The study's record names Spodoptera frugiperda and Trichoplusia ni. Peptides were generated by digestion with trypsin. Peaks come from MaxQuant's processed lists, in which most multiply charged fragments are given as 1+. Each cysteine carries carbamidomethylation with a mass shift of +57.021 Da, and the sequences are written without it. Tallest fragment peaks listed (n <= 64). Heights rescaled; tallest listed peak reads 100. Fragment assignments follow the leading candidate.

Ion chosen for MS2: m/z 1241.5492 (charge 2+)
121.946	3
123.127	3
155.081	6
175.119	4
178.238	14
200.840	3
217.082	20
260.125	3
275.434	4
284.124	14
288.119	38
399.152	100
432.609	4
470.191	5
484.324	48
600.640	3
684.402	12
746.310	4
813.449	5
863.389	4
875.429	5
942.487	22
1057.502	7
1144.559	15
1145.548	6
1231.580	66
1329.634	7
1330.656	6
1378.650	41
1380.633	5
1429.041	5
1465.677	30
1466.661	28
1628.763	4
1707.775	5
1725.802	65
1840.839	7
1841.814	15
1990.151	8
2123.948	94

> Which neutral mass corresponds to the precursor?
2481.084 Da; that is (m/z − 1.00728) times 2.

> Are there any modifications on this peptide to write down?
No, none.

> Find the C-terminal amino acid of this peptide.
Arginine, written R.

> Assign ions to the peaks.
175.12 = y1 +R, 484.32 = y4 +PVL, 684.40 = y6 +AE, 813.45 = y7 +E, 942.49 = y8 +E, 1057.50 = y9 +D, 1144.56 = y10 +S, 1231.58 = y11 +S, 1378.65 = y12 +F, 1465.68 = y13 +S, 1628.76 = y14 +Y, 1725.80 = y15 +P, 863.39 = y15^2, 1840.84 = y16 +D, 2123.95 = y19 +PGE, 217.08 = b2 +TD, 288.12 = b3 +A, 1707.78 = y15-H2O, 260.13 = a3, 155.08 = int(PG), 284.12 = int(PGE), 399.15 = int(PGED)

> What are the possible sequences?
TDAAPGEDPYSFSSDEEAEPVLR - very high, 99%

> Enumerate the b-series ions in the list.
b2 and b3.

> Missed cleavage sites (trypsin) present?
No missed sites.